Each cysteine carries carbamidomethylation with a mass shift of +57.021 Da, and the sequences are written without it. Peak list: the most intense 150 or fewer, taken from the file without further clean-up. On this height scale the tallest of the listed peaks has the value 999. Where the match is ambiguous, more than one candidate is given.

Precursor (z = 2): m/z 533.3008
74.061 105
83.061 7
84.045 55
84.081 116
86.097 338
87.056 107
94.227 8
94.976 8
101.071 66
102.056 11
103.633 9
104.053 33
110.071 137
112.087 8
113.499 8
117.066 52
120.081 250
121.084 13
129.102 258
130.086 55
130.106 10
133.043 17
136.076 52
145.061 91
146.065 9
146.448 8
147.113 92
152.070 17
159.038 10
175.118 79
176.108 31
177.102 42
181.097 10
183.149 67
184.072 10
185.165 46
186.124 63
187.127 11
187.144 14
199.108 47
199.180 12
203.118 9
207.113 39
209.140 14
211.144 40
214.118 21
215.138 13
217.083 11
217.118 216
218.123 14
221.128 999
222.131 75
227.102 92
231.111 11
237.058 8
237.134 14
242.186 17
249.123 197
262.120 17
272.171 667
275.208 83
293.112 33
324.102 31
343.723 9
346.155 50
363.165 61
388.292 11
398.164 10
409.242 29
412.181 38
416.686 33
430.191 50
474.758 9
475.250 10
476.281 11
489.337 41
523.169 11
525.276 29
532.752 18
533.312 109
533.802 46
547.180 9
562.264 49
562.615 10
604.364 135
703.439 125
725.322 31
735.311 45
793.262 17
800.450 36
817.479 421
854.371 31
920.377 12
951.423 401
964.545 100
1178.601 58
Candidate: TFNVDTIKK, confident, 99%
Modified residues: none; Monoisotopic mass: 1064.5866 Da; Precursor error: +0.4 ppm; Bond coverage: 8 of 8; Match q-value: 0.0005; Protein: CLIC N-terminal domain-containing protein (NEMVEDRAFT_v1g242968, A7S5C0); Residues: 45-53; Organism: Nematostella vectensis; Measured neutral mass: 1064.587 Da; Order not shown by the fragments: none
Annotated peaks: 147.113 y1+; 275.208 y2+; 388.292 y3+; 489.337 y4+; 604.364 y5+; 703.439 y6+; 817.479 y7+; 409.242 y7++; 964.545 y8+; 249.123 b2+; 363.165 b3+; 129.102 y1-H2O+; 130.086 y1-NH3+; 800.450 y7-NH3+; 231.111 b2-H2O+; 74.061 a1+; 221.128 a2+; 186.124 int NV-CO; 187.144 int TI-CO; 214.118 int NV; 215.138 int TI; 217.083 int DT; 242.186 int IK; 262.120 int FN; 430.191 int NVDT; 84.081 imm(K-NH3); 86.097 imm(L/I); 87.056 imm(N); 120.081 imm(F); 121.084 imm(F) 13C; 130.106 y1-H2O+ 13C; 187.127 int NV-CO 13C; 222.131 a2+ 13C

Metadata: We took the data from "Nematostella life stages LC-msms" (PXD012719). The sample was prepared from Nematostella vectensis. Proteins were proteolysed with trypsin. MS/MS acquired on Q Exactive. Multiply charged fragments may be listed at their singly charged m/z, since the data were charge-deconvoluted.